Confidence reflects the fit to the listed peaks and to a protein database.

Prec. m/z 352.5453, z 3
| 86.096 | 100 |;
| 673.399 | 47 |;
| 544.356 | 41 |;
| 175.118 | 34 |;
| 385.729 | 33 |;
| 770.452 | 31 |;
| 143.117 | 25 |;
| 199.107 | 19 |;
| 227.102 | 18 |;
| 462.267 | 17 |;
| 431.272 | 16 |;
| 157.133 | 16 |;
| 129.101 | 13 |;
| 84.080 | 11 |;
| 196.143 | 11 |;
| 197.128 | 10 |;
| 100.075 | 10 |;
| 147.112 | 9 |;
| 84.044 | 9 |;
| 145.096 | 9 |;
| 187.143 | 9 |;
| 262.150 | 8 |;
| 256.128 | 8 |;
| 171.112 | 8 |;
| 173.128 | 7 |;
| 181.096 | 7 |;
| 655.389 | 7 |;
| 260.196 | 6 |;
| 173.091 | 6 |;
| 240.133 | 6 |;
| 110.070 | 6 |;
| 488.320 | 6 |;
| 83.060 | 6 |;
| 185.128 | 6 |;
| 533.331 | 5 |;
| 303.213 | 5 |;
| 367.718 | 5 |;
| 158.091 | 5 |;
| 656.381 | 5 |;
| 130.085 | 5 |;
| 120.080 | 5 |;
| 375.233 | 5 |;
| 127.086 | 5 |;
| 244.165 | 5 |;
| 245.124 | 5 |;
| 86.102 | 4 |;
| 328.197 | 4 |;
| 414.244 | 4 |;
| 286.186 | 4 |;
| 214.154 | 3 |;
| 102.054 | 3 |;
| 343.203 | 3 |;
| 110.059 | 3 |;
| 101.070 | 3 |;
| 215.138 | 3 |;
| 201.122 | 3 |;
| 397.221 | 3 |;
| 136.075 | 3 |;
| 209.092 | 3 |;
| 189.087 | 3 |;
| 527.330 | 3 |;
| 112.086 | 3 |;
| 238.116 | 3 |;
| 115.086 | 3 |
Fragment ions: imm L/I 86.096, y5 673.399, y4 544.356, y1 175.118, y6^2 385.729, y6 770.452, TP internal 199.107, PE internal 227.102, y3 431.272, a2 157.133, imm K-17 84.080, imm E-18 84.044, AT-28 internal 145.096, TP-28 internal 171.112, TP-18 internal 181.096, y5-18 655.389, AT internal 173.091, b2 185.128, y2 303.213, y1-17 158.091, y5-18^2 328.197, y3-17 414.244, y2-17 286.186, imm E 102.054, imm Q 101.070, PE-18 internal 209.092, y4-17 527.330, imm R-17 112.086
Candidate: LATPEIQKR
Confidence: high, 99%
Other candidates: nothing close
Mods: none
Molecular formula: C46H82N14O14
Theoretical neutral mass: 1054.6135 Da
Precursor error: +0.5 ppm
Bonds covered: 7 of 8
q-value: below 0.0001
Protein: Uncharacterized protein (TGME49_248740, S8G0I2)
Location: 982-990
Organism: Toxoplasma gondii
Order not fixed by the main ion series: L1-A2

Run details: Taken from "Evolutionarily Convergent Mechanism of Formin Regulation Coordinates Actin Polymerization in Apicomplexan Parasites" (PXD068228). The sample was taken from Toxoplasma gondii ME49. Recorded for this sample: strain: ME49; extract: in-gel tryptic digest. Protein digestion was performed with trypsin. Acquisition instrument: Orbitrap Eclipse.